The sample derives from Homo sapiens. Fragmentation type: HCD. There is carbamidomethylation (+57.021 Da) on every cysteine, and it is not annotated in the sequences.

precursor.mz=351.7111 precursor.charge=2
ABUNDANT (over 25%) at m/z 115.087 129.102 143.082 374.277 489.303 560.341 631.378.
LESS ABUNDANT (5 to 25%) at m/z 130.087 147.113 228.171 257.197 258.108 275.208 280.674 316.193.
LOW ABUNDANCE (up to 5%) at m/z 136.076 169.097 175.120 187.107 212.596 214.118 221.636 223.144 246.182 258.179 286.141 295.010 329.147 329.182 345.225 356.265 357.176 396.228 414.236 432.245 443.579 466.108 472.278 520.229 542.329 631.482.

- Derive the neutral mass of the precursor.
  Applying (m/z − 1.00728) × 2 yields 701.408 Da.

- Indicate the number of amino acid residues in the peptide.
  A total of 7 residues.

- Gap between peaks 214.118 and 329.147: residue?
  The residue matching the gap of 115.029 is aspartate (D), residue mass 115.027.

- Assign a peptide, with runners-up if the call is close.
  1. AAADVKK [secure, 99%]

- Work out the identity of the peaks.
  m/z 115.087: a2
m/z 129.102: y1-H2O
m/z 130.087: y1-NH3
m/z 143.082: b2
m/z 147.113: y1
m/z 214.118: b3
m/z 228.171: VK internal
m/z 257.197: y2-H2O
m/z 258.108: AAD internal
m/z 258.179: y2-NH3
m/z 275.208: y2
m/z 280.674: y5²⁺
m/z 286.141: ADV internal
m/z 316.193: y6²⁺
m/z 329.147: b4
m/z 356.265: y3-H2O
m/z 357.176: AADV internal
m/z 374.277: y3
m/z 414.236: ADVK internal
m/z 472.278: y4-NH3
m/z 489.303: y4
m/z 542.329: y5-H2O
m/z 560.341: y5
m/z 631.378: y6

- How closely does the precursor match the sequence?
  The calculated value is m/z 351.7109, and the resulting error is +0.7 ppm.